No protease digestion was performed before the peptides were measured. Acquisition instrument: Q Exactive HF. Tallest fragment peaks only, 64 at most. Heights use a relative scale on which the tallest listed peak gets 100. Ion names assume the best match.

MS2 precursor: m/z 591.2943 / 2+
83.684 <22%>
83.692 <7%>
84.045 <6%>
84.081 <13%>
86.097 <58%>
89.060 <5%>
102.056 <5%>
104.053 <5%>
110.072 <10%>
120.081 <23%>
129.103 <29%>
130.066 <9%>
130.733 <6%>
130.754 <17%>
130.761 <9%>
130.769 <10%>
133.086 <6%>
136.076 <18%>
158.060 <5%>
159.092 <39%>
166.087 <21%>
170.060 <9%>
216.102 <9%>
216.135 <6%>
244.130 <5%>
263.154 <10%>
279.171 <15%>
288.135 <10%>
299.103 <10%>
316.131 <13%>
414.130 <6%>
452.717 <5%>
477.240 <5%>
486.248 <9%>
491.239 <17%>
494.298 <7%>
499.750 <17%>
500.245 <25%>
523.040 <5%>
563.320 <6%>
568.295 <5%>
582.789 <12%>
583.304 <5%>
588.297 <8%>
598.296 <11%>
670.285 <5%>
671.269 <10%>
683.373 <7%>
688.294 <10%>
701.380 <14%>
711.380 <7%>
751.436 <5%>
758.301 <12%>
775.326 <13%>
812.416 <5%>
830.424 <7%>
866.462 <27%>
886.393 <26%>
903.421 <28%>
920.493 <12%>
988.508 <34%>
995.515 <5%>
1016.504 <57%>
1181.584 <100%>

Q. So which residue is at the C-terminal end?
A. Phenylalanine, i.e. F.

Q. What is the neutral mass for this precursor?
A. Take the m/z, subtract 1.00728, multiply what remains by 2, and you get 1180.574 Da.

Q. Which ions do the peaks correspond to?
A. immonium E-H2O = 84.045, immonium K-NH3 = 84.081, immonium L/I = 86.097, immonium E = 102.056, immonium F = 120.081, immonium W = 159.092, y(1) = 166.087, SK internal = 216.135, DK internal = 244.130, y(2) = 279.171, a(2) = 288.135, b(2) = 316.131, y(4) = 494.298, b(8)-H2O++ = 499.750, b(8)-NH3++ = 500.245, parent-NH3++ = 582.789, b(5)-H2O = 670.285, b(5)-NH3 = 671.269, b(5) = 688.294, y(6) = 751.436, b(6)-NH3 = 758.301, b(6) = 775.326, y(7) = 866.462, b(7)-NH3 = 886.393, b(7) = 903.421, a(8) = 988.508, y(8) = 995.515, b(8) = 1016.504, parent = 1181.584

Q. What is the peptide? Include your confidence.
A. WEDKESKIF
Reliability: 0.99

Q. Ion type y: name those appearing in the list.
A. y1, y2, y4, y6, y7 and y8.

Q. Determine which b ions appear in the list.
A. b2, b5, b6, b7 and b8.

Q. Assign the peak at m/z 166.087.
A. The ion observed at m/z 166.087 is y(1). It represents the last residue (F), charge 1+.

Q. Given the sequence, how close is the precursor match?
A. m/z calculated: 591.2955. Resulting error: -2.0 ppm.